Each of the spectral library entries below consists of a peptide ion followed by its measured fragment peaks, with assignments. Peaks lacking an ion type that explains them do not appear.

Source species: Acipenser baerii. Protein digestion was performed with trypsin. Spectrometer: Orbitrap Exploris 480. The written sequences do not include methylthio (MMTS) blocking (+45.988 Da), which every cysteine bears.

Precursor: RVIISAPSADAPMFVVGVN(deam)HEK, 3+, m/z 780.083
120.0808	41	b2-NH3++
129.1008	43	y1-H2O
147.1130	17	y1
185.1375	17	b3++
371.1562	29	internal-PSAD
376.1698	12	internal-PMF
413.2140	20	y3
475.2390	9	internal-PMFV
482.3443	10	b4
528.2401	23	y4
627.3154	8	y5
640.4157	69	b6
666.3253	16	y6-H2O
684.3350	57	y6
765.3837	11	y7-H2O
783.3975	42	y7
882.4669	30	y8
1010.5621	80	b10
1029.5371	38	y9
1081.6046	100	b11
1160.5774	16	y10
1178.6566	23	b12
1257.6346	96	y11
1309.6992	20	b13
1456.7543	8	b14
Reliability: 0.99

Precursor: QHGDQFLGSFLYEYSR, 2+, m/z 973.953
110.0712	14	imm(H)
120.0813	4	imm(F)
175.1182	11	y1
195.0881	2	internal-HG
238.1292	1	a2
245.1245	2	y2-NH3
249.0979	45	b2-NH3
262.1507	6	y2
266.1246	14	b2
293.1146	2	internal-YE
301.1138	2	internal-GDQ
306.1192	9	b3-NH3
310.1134	3	internal-HGD
323.1454	5	b3
408.1878	3	y3-NH3
421.1461	23	b4-NH3
425.2142	15	y3
438.1729	13	b4
549.2045	43	b5-NH3
554.2562	12	y4
566.2281	4	b5
696.2739	30	b6-NH3
713.3004	5	b6
717.3196	19	y5
809.3585	10	b7-NH3
830.4033	13	y6
909.9258	18	y15++
977.4725	16	y7
1064.5022	20	y8
1099.4894	4	b10-H2O
1103.5125	6	y9-H2O
1121.5256	100	y9
1212.5688	6	b11-H2O
1216.5944	3	y10-H2O
1234.6090	64	y10
1381.6759	46	y11
1491.7135	15	y12-H2O
1509.7350	37	y12
1663.7690	5	y14-H2O
1681.7760	83	y14
Reliability: 0.99